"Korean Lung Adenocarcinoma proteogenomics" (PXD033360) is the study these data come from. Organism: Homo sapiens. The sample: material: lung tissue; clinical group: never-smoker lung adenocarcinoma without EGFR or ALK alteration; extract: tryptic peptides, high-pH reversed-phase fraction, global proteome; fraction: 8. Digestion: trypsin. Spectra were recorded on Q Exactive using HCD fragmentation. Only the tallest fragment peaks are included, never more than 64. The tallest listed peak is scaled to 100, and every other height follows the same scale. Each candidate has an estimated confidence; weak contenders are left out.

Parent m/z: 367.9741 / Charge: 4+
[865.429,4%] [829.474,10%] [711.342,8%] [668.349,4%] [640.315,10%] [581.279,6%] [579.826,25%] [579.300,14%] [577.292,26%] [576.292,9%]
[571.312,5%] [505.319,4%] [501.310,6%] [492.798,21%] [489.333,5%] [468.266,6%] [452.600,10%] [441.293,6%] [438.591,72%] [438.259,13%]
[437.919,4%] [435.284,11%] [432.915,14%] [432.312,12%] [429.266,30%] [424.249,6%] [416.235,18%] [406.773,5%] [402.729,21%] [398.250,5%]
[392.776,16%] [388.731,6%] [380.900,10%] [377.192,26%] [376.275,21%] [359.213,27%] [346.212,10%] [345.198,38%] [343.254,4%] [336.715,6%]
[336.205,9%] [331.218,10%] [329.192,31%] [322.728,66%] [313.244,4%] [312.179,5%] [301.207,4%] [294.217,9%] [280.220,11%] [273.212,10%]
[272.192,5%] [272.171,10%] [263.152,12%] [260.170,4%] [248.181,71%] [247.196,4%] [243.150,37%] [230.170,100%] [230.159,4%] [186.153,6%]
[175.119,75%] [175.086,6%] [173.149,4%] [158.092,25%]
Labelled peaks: 175.119 [y1 +R]; 272.171 [y2 +P]; 329.192 [y3 +G]; 243.150 [y4^2 +R]; 294.217 [b1^2 +[TMT6plex]-K[TMT6plex]]; 322.728 [b2^2 +G]; 406.773 [b4^2 +PA]; 435.284 [b5^2 +G]; 492.798 [b6^2 +D]; 380.900 [b7^3 +R]; 158.092 [y1-17]; 468.266 [y4-17]; 640.315 [y6-17]; 865.429 [y9-17]; 230.170 [whole tag]
Interpretation: [TMT6plex]-K[TMT6plex]GPAGDRGPR (99%)
PTMs: a TMT 6/10/11-plex tag on the N-terminus and a TMT 6/10/11-plex tag on K1
Matched intensity: 39%
Bonds covered: 8 of 9
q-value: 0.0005
Taxon: Homo sapiens
Measured neutral mass: 1467.867 Da
Stretches of unproven order: P3-A4